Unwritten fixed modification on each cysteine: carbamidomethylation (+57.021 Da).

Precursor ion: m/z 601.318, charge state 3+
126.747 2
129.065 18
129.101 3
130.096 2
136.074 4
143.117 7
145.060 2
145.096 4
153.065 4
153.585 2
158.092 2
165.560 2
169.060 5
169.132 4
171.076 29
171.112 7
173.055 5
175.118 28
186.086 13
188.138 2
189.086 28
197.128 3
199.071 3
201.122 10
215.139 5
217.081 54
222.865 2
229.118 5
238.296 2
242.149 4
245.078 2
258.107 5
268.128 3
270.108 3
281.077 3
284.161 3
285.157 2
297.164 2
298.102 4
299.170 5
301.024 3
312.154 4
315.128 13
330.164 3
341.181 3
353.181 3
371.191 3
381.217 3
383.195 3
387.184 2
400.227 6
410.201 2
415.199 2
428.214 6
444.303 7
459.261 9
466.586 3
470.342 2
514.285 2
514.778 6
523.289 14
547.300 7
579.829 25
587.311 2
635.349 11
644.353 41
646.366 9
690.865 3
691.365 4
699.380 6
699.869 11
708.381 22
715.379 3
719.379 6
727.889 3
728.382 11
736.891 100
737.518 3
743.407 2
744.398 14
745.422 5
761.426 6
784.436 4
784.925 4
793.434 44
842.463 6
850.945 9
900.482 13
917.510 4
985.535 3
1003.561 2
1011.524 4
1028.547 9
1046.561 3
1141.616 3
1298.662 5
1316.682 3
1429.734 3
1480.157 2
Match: TDLGQEIQGVSTELRR
Estimated confidence: 99%
Molecular formula: C74H128N24O28 | Monoisotopic mass: 1800.9330 Da | Explained intensity: 71% | Cleavages seen: 11 of 15 | Observed mass: 1800.932 Da
Peak labels:
158.09  y1-NH3
175.12  y1
186.09  int. GQ
189.09  a2
199.07  b2-H2O
201.12  int. DL-CO
217.08  b2
229.12  int. DL
258.11  int. QE
285.16  int. QGV
299.17  int. LGQ
312.15  b3-H2O
315.13  int. GQE
330.16  b3
353.18  int. QEI-H2O
371.19  int. QEI
381.22  y6(2+)
387.18  b4
428.21  int. LGQE
444.30  y3
459.26  y8(2+)
514.29  y9-H2O(2+)
514.78  y9-NH3(2+)
523.29  y9(2+)
579.83  y10(2+)
635.35  y11-H2O(2+)
644.35  y11(2+)
699.38  y12-H2O(2+)
699.87  y12-NH3(2+)
708.38  y12(2+)
727.89  y13-H2O(2+)
728.38  y13-NH3(2+)
736.89  y13(2+)
743.41  y6-H2O
744.40  y6-NH3
761.43  y6
784.44  y14-H2O(2+)
784.93  y14-NH3(2+)
793.43  y14(2+)
850.95  y15(2+)
900.48  y8-NH3
917.51  y8
1028.55  y9-NH3
1141.62  y10-NH3
Apparently also in the isolation window: GLASEEMDEPVVFPQR [z=3] - b2 171.11, b3 242.15, y3 400.23, y4 547.30, y5 646.37

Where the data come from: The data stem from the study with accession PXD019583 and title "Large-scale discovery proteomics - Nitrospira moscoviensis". The specimen is from Nitrospira moscoviensis. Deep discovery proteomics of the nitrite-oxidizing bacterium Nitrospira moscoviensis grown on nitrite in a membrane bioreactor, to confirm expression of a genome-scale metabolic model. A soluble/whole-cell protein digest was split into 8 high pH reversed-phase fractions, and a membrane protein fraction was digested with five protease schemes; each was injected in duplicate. Sample details: run type: fraction series; strain: M-1; genome: NZ_CP011801.1; material: cells; medium: NOB mineral salts medium with nitrite; setting: membrane bioreactor, steady state; extract: soluble protein fraction, high pH reversed-phase fractionated; fraction: high pH fraction 3. The digest was prepared with trypsin. Measured on Q Exactive.